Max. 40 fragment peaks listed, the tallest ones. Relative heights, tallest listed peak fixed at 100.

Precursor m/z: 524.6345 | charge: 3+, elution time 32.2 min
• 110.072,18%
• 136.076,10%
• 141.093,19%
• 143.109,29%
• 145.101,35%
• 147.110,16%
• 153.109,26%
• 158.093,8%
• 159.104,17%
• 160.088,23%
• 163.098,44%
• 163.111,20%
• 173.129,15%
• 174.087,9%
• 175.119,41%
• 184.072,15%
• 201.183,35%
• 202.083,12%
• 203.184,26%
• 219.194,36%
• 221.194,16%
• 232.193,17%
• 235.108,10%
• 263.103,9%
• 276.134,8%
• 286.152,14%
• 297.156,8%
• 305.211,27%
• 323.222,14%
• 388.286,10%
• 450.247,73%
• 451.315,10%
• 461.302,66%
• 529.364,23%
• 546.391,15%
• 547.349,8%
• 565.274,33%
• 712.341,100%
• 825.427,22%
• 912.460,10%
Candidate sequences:
  LK(itraq8)NSLFDFQR (confident, 99%)
Mods: an iTRAQ 8-plex tag on K2 | Chemical formula: C65[13C]7H114N19[15N]O19 | Mass error: +2.7 ppm | Bond coverage: 7 of 9
Identified fragments: y1-NH3 (158.093), y1 (175.119), y2-NH3 (286.152), cleaved tag (305.211), y3 (450.247), b2-NH3 (529.364), b2 (546.391), y4 (565.274), y5 (712.341), y6 (825.427), y7 (912.460)

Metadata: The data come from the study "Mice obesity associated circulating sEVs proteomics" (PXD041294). The protein sample was treated with trypsin for digestion. Acquisition instrument: Q Exactive.